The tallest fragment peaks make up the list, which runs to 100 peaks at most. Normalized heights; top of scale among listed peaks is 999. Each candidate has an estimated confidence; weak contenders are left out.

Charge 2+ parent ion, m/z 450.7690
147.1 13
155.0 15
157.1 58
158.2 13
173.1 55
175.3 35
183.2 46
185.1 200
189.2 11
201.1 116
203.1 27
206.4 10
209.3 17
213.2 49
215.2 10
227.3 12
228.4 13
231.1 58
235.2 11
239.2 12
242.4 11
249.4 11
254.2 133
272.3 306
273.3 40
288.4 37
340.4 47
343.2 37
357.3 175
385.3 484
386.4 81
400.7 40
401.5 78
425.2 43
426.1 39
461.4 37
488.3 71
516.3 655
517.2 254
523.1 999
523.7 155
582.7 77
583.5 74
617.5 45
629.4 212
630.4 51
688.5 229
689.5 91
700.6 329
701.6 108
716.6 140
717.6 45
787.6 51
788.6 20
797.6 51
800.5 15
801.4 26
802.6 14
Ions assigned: {"175.3": "y(1) +R", "272.3": "y(2) +P", "516.3": "y(4) +MI", "700.6": "y(6) +AL", "787.6": "y(7) +S", "201.1": "b(2) +LS", "157.1": "y(1)-H2O", "183.2": "b(2)-H2O", "173.1": "a(2)", "357.3": "a(4)", "254.2": "b(3)-H2O or y(2)-H2O", "385.3": "y(3) or b(4)", "629.4": "y(5) or b(6)", "517.2": "y(4) M+1", "701.6": "y(6) M+1", "788.6": "y(7) M+1"}
Peptide: LSALMIPR
Confidence in the match: 99%
Precursor mass error: -3.1 ppm
Intensity explained: 50%
Bonds covered: 5 of 7
Protein match: Cation channel sperm-associated auxiliary subunit delta (Catsperd, E9Q9F6)
Protein's organism: Mus musculus
Observed mass: 899.523 Da

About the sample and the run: The sample was taken from Mus musculus. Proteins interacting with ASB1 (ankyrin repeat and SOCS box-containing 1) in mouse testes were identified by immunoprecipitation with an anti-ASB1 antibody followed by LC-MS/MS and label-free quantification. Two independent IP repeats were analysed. Sample details: material: testis; treatment: anti-ASB1 immunoprecipitation; extract: immunoprecipitate, in-gel tryptic digest. The protein sample was treated with trypsin for digestion. Instrument used: LTQ Orbitrap Velos. Expect fragment mass errors of up to 0.5 m/z.